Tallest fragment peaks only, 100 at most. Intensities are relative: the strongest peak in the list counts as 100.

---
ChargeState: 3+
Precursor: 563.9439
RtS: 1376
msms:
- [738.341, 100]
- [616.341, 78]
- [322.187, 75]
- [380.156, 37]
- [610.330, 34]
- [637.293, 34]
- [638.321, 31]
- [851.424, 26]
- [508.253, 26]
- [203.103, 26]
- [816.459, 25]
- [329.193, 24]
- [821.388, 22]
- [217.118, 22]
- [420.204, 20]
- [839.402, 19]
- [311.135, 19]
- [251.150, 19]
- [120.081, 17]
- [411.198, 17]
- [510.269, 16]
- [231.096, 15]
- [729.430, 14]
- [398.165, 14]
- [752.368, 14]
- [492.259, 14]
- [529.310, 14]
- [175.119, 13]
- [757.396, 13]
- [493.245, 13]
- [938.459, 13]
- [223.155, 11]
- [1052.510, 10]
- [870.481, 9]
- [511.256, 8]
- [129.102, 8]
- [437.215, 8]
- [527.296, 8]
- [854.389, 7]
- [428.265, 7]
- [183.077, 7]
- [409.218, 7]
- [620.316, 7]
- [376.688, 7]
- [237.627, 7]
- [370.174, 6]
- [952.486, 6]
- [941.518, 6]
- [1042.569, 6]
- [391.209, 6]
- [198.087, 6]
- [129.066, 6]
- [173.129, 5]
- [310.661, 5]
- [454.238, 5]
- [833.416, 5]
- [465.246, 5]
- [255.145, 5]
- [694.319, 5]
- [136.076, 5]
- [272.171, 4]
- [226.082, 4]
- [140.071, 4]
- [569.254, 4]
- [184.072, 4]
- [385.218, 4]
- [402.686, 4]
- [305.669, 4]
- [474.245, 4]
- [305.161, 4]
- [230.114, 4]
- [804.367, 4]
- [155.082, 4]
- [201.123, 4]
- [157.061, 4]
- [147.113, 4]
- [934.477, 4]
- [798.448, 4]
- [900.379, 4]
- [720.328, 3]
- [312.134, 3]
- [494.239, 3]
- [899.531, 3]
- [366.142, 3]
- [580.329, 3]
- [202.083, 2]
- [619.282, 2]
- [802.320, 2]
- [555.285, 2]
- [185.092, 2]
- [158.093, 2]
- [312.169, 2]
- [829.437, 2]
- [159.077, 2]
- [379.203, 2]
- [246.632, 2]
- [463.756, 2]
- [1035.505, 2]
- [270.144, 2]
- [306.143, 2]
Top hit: HLGTTQNSLTEADFR [very high, 99%]
PTMs: none; Elemental formula: C71H112N22O26; Monoisotopic mass: 1688.8118 Da; Error: -1.1 ppm; Share of listed intensity explained: 58%; Backbone bonds with an ion: 12 of 14; Neutral mass: 1688.810 Da; Order taken from the database: H1-L2, G3-T4
Fragment assignments: imm(F) at 120.081 | y1-17 at 158.093 | internal-GT at 159.077 | internal-SL-28 at 173.129 | y1 at 175.119 | internal-NS-18 at 184.072 | internal-TT-18 at 185.092 | internal-SL at 201.123 | internal-NS at 202.083 | internal-TT at 203.103 | a2 at 223.155 | internal-TQ at 230.114 | internal-TE at 231.096 | b5-18^2 at 246.632 | b2 at 251.150 | y2-17 at 305.161 | b6-18^2 at 310.661 | y2 at 322.187 | b7^2 at 376.688 | b4-18 at 391.209 | b4 at 409.218 | b8-18^2 at 411.198 | b8^2 at 420.204 | y3 at 437.215 | b5-18 at 492.259 | y4 at 508.253 | b5 at 510.269 | a6 at 610.330 | y5-18 at 619.282 | b6-18 at 620.316 | y5 at 637.293 | b6 at 638.321 | y6 at 738.341 | b7 at 752.368 | b8-18 at 821.388 | y7-18 at 833.416 | b8 at 839.402 | y7 at 851.424 | b9-18 at 934.477 | y8 at 938.459 | b9 at 952.486 | y9 at 1052.510

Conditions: Organism: Homo sapiens. Ions fragmented via HCD.